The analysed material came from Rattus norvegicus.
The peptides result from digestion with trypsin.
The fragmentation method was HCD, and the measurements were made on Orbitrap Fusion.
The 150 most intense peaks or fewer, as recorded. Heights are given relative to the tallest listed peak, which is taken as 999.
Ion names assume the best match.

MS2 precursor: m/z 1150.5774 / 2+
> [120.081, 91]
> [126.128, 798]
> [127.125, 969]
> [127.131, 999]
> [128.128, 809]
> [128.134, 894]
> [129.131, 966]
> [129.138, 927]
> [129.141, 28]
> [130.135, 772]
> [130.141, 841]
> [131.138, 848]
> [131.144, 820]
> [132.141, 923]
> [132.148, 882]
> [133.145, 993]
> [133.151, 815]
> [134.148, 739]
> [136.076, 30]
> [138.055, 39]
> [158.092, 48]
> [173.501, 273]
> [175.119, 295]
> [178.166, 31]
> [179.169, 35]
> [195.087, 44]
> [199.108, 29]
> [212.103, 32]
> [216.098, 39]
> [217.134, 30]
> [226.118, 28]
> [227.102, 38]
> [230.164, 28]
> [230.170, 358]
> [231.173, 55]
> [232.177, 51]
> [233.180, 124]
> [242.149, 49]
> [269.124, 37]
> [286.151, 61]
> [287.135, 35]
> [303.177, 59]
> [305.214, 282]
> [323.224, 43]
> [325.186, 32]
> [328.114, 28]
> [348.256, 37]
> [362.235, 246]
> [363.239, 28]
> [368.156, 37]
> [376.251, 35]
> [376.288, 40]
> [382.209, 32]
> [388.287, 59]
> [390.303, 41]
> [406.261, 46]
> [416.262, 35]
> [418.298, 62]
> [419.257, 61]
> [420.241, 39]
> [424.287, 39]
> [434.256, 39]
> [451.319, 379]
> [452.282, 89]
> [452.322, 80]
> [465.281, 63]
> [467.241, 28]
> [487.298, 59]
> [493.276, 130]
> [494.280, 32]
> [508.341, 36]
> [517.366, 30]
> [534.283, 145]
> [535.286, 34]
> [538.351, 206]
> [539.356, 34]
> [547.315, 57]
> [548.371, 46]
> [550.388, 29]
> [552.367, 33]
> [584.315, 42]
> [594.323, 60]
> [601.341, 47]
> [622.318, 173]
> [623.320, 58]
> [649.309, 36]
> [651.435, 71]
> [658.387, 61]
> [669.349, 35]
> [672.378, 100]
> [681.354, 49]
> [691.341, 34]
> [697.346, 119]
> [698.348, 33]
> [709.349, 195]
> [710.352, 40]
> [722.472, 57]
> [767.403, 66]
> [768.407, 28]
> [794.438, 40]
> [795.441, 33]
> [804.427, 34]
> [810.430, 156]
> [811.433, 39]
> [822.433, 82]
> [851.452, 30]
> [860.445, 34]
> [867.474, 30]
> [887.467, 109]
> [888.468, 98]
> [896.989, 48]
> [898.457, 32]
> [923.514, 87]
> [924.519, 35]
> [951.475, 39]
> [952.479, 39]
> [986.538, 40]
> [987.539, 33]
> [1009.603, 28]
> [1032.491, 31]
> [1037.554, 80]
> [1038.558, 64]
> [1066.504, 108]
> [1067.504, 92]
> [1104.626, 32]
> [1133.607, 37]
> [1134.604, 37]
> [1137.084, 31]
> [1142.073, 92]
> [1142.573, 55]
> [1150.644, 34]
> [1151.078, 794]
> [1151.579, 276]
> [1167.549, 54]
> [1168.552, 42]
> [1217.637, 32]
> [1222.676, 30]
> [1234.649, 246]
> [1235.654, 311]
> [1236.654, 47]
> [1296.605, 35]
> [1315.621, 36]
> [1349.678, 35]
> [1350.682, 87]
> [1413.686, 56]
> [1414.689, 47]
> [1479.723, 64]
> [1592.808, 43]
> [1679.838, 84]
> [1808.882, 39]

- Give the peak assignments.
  {"127.131": "reporter", "133.145": "reporter", "127.125": "reporter", "129.131": "reporter", "129.138": "reporter", "132.141": "reporter", "128.134": "reporter", "132.148": "reporter", "131.138": "reporter", "130.141": "reporter", "131.144": "reporter", "133.151": "reporter", "128.128": "reporter", "126.128": "reporter", "130.135": "reporter", "134.148": "reporter", "1235.654": "y11 13C", "175.119": "y1", "305.214": "cleaved tag", "362.235": "b1", "1234.649": "y11", "709.349": "b4", "622.318": "b3", "493.276": "b2", "887.467": "y8", "1066.504": "b7", "672.378": "y6", "888.468": "y8 13C", "1142.073": "parent-NH3(2+)", "1067.504": "b7 13C", "120.081": "imm. F", "822.433": "b5", "465.281": "a2", "286.151": "y2-NH3", "594.323": "a3", "303.177": "y2", "487.298": "y4", "623.320": "b3 13C", "1413.686": "b10", "1142.573": "parent-NH3(2+) 13C", "1167.549": "b8", "681.354": "a4", "158.092": "y1-NH3", "1414.689": "b10 13C", "601.341": "y5", "1236.654": "y11 13C2", "1168.552": "b8 13C", "584.315": "y5-NH3", "710.352": "b4 13C", "986.538": "y9", "794.438": "a5", "951.475": "b6", "952.479": "b6 13C", "269.124": "int(SQA-H2O)", "1134.604": "y10 13C", "1133.607": "y10", "416.262": "y3", "287.135": "int(SQA)", "1296.605": "b9-H2O", "1349.678": "y12", "691.341": "b4-H2O", "804.427": "b5-H2O", "987.539": "y9 13C", "795.441": "a5 13C", "494.280": "b2 13C", "129.141": "reporter", "363.239": "b1 13C"}

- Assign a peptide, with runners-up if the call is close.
  [TMTpro]-GMESLEDTFVSQANALQR
Posterior probability: 0.99

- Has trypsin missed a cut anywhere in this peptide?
  No, none.

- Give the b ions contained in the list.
  b1, b2, b3, b4, b5, b6, b7, b8 and b10.